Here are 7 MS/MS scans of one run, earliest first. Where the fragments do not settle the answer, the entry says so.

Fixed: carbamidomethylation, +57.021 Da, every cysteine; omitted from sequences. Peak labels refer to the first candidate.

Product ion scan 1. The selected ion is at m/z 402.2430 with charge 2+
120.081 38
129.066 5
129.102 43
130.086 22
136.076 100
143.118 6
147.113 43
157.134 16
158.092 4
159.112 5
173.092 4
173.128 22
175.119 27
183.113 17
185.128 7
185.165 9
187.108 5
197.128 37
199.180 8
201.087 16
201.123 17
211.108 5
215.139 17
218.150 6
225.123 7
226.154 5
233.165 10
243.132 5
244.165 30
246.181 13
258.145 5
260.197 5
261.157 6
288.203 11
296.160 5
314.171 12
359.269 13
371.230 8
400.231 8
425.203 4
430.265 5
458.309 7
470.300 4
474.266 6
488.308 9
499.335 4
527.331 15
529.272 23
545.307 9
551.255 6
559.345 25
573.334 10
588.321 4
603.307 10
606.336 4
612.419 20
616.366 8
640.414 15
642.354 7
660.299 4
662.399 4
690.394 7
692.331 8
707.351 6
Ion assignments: none made
Suggested sequence: not identified
Precursor neutral mass: 802.471 Da

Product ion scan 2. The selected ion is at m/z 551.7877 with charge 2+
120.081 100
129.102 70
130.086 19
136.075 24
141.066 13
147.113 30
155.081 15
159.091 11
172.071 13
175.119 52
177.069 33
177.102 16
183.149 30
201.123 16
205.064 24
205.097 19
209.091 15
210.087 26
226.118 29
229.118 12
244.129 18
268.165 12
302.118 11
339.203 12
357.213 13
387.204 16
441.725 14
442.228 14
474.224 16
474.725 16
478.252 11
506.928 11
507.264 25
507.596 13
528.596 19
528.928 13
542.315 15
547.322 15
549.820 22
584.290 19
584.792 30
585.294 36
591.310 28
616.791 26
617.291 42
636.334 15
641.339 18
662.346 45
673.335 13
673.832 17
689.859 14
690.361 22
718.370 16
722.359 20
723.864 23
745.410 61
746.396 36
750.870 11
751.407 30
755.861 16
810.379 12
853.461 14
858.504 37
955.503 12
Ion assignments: {"imm F": 120.081, "y(1)-18": 129.102, "y(8)": 751.407, "y(1)": 147.113, "b(2)": 205.097, "y(1)-17": 130.086, "a(2)": 177.102, "y(6)": 547.322, "y(10)": 955.503, "y(10)^2": 478.252}
Suggested sequence: FGFGFGGTGKK (75%)
Precursor neutral mass: 1101.561 Da

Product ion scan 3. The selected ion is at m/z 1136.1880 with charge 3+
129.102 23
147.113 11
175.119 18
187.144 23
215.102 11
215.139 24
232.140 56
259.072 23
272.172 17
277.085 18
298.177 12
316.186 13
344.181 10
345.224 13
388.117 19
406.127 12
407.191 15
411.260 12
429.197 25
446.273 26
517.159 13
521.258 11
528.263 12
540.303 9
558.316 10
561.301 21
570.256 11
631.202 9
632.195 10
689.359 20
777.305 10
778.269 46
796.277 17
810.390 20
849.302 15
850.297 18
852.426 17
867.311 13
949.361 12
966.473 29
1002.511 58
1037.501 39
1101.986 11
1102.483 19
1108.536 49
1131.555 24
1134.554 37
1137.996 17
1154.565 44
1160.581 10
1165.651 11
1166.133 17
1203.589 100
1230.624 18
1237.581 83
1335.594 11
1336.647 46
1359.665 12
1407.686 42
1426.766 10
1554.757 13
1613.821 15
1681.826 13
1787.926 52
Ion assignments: none made
Suggested sequence: no confident match
Precursor neutral mass: 3405.542 Da

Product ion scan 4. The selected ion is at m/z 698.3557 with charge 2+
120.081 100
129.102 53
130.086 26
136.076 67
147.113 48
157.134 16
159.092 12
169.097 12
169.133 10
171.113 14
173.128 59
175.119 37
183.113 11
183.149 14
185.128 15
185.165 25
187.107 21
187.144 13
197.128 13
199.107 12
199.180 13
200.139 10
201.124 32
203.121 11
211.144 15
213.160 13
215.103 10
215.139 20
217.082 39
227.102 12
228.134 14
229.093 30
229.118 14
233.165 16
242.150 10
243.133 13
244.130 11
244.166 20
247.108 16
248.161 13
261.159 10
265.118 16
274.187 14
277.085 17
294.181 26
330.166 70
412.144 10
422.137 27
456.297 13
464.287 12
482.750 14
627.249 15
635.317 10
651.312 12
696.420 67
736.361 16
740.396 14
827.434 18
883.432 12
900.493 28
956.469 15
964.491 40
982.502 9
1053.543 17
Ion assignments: none made
Suggested sequence: unknown
Precursor neutral mass: 1394.697 Da

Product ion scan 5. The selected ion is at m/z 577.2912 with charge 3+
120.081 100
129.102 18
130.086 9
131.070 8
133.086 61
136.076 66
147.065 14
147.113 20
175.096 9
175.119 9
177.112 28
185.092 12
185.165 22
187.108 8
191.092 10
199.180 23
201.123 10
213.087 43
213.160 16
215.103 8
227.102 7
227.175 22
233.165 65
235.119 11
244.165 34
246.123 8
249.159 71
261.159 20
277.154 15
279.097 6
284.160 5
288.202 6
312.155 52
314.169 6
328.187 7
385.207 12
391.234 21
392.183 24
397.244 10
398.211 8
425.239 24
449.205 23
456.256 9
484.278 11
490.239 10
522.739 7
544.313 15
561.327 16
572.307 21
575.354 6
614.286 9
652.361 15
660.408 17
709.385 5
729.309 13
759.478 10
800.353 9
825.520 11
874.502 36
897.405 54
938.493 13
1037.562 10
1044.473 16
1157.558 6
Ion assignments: none made
Suggested sequence: none found
Precursor neutral mass: 1728.852 Da
Some peaks fit a peptide that may have been co-isolated: LYDVVAVFPK (2+, m/z 575.83): y(1) 147.113, y(2) 244.165, b(2) 277.154, y(3) 391.234, b(3) 392.183, y(6) 660.408, y(7) 759.478, y(8) 874.502, y(9) 1037.562

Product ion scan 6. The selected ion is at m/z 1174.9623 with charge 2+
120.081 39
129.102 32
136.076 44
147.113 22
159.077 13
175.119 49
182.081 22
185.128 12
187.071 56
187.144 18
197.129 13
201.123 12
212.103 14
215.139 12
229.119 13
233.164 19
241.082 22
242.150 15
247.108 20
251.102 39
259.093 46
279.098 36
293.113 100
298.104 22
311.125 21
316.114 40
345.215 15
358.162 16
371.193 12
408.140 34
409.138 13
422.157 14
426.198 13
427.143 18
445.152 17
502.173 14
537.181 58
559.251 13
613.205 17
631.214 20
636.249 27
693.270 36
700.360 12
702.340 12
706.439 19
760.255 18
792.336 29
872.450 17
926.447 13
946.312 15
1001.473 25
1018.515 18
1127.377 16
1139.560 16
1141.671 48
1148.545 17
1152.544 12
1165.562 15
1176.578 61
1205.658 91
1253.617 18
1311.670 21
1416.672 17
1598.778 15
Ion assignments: {"y(2)-18": 293.113, "b(4)": 537.181, "imm Y": 136.076, "internal EGE": 316.114, "a(2)": 251.102, "b(6)": 693.270, "b(2)": 279.098, "b(3)": 408.140, "b(7)": 792.336, "b(5)": 636.249, "internal EGE-18": 298.104, "y(1)": 182.081, "y(2)": 311.125, "internal EEV": 358.162, "y(3)-18": 422.157, "internal VGVD": 371.193}
Suggested sequence: DYEEVGVDSVEGEGEEEGEEY (90%)
Calculated mass: 2347.8976 Da
Precursor neutral mass: 2347.910 Da

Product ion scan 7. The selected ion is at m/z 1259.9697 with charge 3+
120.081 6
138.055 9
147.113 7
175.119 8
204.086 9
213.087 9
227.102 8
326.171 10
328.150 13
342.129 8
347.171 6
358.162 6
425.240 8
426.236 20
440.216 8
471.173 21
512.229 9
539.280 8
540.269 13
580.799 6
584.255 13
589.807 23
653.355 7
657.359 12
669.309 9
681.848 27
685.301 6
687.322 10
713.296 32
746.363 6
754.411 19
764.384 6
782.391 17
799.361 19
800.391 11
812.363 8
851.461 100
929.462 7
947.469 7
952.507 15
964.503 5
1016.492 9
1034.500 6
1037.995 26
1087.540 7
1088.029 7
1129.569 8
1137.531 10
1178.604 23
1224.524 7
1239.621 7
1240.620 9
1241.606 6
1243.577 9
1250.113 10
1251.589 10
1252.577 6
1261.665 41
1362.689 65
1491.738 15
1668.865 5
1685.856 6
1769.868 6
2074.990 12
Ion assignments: none made
Suggested sequence: unidentified
Precursor neutral mass: 3776.887 Da

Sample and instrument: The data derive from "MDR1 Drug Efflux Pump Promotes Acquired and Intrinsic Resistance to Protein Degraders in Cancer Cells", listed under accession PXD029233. The specimen is from Homo sapiens. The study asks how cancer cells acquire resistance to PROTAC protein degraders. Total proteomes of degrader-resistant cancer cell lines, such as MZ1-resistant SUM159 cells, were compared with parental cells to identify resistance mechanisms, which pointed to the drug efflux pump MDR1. enzyme=trypsin. Fragmented using HCD.